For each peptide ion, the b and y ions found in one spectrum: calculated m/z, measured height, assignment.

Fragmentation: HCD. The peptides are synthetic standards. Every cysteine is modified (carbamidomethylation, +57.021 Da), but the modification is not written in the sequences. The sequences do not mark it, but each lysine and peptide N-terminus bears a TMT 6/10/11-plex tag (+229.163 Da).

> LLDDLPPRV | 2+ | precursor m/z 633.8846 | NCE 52
274.187,"6" [y2]
343.254,"49" [b1]
371.240,"13" [y3]
456.338,"18" [b2]
468.293,"26" [y4]
571.365,"40" [b3]
581.377,"30" [y5]
686.392,"100" [b4]
696.404,"3" [y6]
799.476,"4" [b5]

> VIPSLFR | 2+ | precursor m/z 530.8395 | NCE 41
175.119,"88" [y1]
310.182,"1" [y5++]
322.187,"9" [y2]
329.239,"95" [b1]
435.271,"5" [y3]
442.323,"100" [b2]
522.303,"5" [y4]
539.375,"3" [b3]
619.356,"56" [y5]
626.407,"71" [b4]
732.440,"35" [y6]
739.492,"29" [b5]

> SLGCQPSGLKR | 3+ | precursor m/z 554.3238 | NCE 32
175.119,"100" [y1]
266.692,"6" [y2++]
317.202,"55" [b1]
323.234,"4" [y3++]
351.745,"14" [y4++]
395.261,"3" [y5++]
430.286,"43" [b2]
443.787,"58" [y6++]
487.308,"91" [b3]
507.816,"13" [y7++]
532.377,"4" [y2]

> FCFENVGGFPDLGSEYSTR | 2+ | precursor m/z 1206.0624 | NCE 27
175.119,"11" [y1]
276.167,"4" [y2]
363.199,"7" [y3]
377.239,"24" [b1]
526.262,"21" [y4]
537.269,"12" [b2]
655.305,"3" [y5]
684.338,"11" [b3]
742.337,"3" [y6]
799.358,"12" [y7]
813.380,"29" [b4]
912.442,"100" [y8]
927.423,"20" [b5]
1017.947,"3" [y18++]
1026.492,"46" [b6]
1027.469,"18" [y9]
1083.513,"11" [b7]
1124.522,"40" [y10]
1140.535,"9" [b8]
1271.590,"5" [y11]
1287.603,"34" [b9]
1328.612,"5" [y12]
1385.633,"26" [y13]
1484.702,"4" [y14]
1499.683,"28" [b11]
1598.745,"6" [y15]
1885.863,"2" [b15]

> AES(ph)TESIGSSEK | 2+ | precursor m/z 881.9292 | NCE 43
301.207,"100" [b1]
376.276,"98" [y1]
430.250,"68" [b2]
505.318,"25" [y2]
592.350,"23" [y3]
679.382,"16" [y4]
736.404,"46" [y5]
849.488,"13" [y6]
936.520,"11" [y7]